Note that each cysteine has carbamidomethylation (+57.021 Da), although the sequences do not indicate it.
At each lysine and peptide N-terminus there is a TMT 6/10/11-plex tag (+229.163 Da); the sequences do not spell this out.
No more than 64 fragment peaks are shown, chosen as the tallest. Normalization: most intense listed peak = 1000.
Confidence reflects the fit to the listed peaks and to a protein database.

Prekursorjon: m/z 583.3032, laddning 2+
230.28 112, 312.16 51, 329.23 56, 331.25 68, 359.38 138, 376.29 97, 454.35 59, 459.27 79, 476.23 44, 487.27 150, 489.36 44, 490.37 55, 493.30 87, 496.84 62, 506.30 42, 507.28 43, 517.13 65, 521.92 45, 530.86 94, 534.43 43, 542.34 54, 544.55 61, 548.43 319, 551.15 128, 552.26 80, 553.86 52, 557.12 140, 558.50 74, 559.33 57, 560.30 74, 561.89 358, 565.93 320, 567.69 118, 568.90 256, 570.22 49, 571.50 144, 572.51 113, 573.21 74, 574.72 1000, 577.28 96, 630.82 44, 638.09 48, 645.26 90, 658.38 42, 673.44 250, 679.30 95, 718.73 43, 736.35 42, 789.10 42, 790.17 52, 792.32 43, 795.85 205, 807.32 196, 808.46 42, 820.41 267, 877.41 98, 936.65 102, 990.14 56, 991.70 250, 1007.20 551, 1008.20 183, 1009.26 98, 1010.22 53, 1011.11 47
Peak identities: {"493.30": "y4", "679.30": "y5 +W", "807.32": "y6 +Q", "359.38": "b1 +E", "487.27": "b2 +Q", "673.44": "b3 +W", "820.41": "b4 +F", "877.41": "b5 +G", "991.70": "b6 +N", "329.23": "y3-NH3", "476.23": "y4-NH3", "331.25": "a1", "459.27": "a2", "645.26": "a3", "574.72": "p-H2O++", "808.46": "y6 isotope"}
Suggested sequence: EQWFGNR (99%)
Molecular formula: C50[13C]4H77N14[15N]O14 | Explained intensity: 37% | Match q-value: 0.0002 | Taxon: Homo sapiens | Measured neutral mass: 1164.592 Da | Order not shown by the fragments: none

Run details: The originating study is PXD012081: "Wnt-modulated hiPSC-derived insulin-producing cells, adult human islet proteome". Origin (species): Homo sapiens. Conditions of this sample: run type: fraction series; material: hiPSC-derived pancreatic endocrine cells and adult pancreatic islets (mixed in TMT pool); extract: basic pH reversed-phase peptide fraction. Digest: trypsin. Precursors were fragmented using CID; instrument: Orbitrap Fusion. Fragment masses are of low resolution, good to about 0.5 m/z.